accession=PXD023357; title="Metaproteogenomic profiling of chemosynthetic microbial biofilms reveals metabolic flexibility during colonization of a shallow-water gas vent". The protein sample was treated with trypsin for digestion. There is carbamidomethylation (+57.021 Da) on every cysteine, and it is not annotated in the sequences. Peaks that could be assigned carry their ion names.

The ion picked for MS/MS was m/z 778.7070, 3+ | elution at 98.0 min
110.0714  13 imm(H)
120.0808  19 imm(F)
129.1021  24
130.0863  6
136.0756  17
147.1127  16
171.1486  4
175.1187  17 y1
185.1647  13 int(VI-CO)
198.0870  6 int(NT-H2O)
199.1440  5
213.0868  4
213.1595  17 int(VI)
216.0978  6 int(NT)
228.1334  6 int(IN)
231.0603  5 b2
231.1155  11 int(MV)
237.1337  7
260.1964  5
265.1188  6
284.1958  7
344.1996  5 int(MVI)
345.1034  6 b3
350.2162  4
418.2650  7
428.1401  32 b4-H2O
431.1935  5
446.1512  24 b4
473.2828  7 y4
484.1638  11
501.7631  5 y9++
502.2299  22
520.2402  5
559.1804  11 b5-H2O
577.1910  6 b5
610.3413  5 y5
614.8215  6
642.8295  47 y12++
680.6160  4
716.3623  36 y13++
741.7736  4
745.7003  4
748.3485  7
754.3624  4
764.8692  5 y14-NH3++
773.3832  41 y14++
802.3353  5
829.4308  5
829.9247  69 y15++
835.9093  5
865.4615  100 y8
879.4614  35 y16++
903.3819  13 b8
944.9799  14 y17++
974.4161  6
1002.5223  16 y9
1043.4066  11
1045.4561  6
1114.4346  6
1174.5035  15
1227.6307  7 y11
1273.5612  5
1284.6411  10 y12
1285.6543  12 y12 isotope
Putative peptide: DDNTMVINFGPQHPSAHGQLR, probability 0.99
Modifications: none; Molecular formula: C99H152N32O32S; Mass error: +0.9 ppm; Backbone bonds with an ion: 14 of 20; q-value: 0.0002; Precursor neutral mass: 2333.099 Da